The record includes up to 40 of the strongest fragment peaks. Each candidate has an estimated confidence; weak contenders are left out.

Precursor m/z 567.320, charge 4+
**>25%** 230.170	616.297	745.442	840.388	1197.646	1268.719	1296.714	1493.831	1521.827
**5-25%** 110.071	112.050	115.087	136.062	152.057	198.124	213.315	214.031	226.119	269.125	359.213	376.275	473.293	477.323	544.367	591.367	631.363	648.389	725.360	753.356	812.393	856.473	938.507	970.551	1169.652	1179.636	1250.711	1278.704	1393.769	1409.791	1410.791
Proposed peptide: [+229.1629]-EPC[+57.0215]HSK[+229.1629]VPQPGNTK[+229.1629], almost certain
Modifications: a TMT 6/10/11-plex tag on the N-terminus, carbamidomethylation on C3, a TMT 6/10/11-plex tag on K6 and a TMT 6/10/11-plex tag on K14
Chemical formula: C90[13C]12H167N24[15N]3O28S
Calculated monoisotopic mass: 2265.2508 Da
Explained intensity: 89%
Backbone bonds with an ion: 12 of 13
Species: Homo sapiens
Stretches of unproven order: P2-C3
Identified fragments: 376.28 -> y1 | 477.32 -> y2 | 591.37 -> y3 | 648.39 -> y4 | 745.44 -> y5 | 970.55 -> y7 | 359.21 -> b1 | 616.30 -> b3 | 753.36 -> b4 | 840.39 -> b5 | 1197.65 -> b6 | 1296.71 -> b7 | 1393.77 -> b8 | 1521.83 -> b9 | 631.36 -> y4-NH3 | 856.47 -> y6-NH3 | 1179.64 -> b6-H2O | 1278.70 -> b7-H2O | 725.36 -> a4 | 812.39 -> a5 | 1169.65 -> a6 | 1268.72 -> a7 | 1493.83 -> a9 | 198.12 -> int(PQ-CO) | 226.12 -> int(PQ) | 269.13 -> int(PGN) | 544.37 -> int(SK[+229.1629]V) | 938.51 -> int(PC[+57.0215]HSK[+229.1629]V) | 110.07 -> imm. H | 230.17 -> cleaved tag

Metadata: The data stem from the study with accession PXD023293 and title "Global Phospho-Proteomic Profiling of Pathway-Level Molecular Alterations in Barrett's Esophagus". The sample was sourced from Homo sapiens. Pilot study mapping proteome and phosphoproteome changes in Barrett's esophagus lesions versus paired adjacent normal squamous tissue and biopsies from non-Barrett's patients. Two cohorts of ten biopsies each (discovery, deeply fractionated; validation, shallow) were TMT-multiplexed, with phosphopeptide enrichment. Sample details: material: esophageal biopsy; multiplexed: Barrett's esophagus, paired adjacent normal and non-Barrett's control biopsies. The peptides result from digestion with trypsin. What were the spectra measured on? Q Exactive HF-X. Peaks come from MaxQuant's processed lists, in which most multiply charged fragments are given as 1+.